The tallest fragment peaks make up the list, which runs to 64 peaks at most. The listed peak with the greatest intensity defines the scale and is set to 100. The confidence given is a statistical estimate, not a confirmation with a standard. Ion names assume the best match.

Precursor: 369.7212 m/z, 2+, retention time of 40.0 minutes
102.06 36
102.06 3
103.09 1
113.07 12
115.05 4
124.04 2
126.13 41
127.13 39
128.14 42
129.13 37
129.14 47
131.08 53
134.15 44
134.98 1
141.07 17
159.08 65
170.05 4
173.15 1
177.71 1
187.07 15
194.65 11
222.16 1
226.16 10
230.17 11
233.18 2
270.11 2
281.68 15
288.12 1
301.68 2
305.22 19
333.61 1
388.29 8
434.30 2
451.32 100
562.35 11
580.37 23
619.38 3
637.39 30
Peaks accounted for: nothing assigned
Rank 1: unidentified
Neutral mass: 737.428 Da

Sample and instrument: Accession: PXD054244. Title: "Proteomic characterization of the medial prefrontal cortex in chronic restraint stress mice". The biological source of the sample is Mus musculus. Sample conditions: material: medial prefrontal cortex. Digestion enzyme: trypsin. Tandem mass spectra were obtained on Orbitrap Fusion Lumos.